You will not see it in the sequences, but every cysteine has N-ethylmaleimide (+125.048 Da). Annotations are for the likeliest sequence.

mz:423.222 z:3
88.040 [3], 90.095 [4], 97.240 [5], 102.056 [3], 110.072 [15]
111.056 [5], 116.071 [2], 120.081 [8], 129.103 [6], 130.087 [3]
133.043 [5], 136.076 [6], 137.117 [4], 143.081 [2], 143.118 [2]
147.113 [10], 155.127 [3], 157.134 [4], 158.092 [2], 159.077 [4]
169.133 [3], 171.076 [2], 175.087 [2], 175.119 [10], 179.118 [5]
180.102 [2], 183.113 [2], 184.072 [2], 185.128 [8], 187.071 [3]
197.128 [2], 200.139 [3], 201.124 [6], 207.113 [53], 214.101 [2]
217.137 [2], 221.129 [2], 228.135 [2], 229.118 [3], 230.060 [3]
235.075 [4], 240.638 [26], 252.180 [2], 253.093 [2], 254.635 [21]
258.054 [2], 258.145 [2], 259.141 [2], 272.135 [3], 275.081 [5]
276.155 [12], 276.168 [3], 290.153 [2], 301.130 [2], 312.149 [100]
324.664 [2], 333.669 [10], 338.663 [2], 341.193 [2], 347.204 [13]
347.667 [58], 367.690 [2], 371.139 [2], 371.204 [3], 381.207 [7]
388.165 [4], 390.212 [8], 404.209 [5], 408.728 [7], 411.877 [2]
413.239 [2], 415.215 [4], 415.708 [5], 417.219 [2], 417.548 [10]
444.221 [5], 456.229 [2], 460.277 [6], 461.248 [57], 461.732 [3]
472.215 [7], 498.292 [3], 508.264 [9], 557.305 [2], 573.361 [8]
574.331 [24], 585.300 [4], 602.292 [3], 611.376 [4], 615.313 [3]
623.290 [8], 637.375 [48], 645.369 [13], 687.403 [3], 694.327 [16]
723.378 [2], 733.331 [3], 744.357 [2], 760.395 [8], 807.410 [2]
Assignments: y1 +R = 175.119; y2 +T = 276.168; y3 +A = 347.204; y4 +N = 461.248; y5 +L = 574.331; y6 +A = 645.369; y7 +D = 760.395; b2 +DR = 272.135; b3 +V = 371.204; b4 +H = 508.264; b4²⁺ = 254.635; b5 +D = 623.290; b5²⁺ = 312.149; b6 +A = 694.327; b6²⁺ = 347.667; b7 +L = 807.410; b7²⁺ = 404.209; y1-NH3 = 158.092; y2-NH3 = 259.141; y4-NH3 = 444.221; y5-NH3 = 557.305; b6-H2O²⁺ = 338.663; a1 = 88.040; prec-H2O³⁺ = 417.219; prec-NH3³⁺ = 417.548; AL-CO internal = 157.134; DA-CO internal = 159.077; AL internal = 185.128; DA internal = 187.071; LN-CO internal = 200.139; LN internal = 228.135; HD internal = 253.093; Imm-H = 110.072
Ranked matches:
* DRVHDALNATR | firm
Modifications: none | Formula: C51H86N20O18 | Explained intensity: 53% | Backbone bonds with an ion: 9 of 10 | Measured neutral mass: 1266.644 Da | Residues whose order the peaks leave open: D1-R2

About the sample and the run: Origin (species): Drosophila melanogaster. Peptides were generated by digestion with trypsin. Mass spectrometer Q Exactive Plus, fragmentation HCD.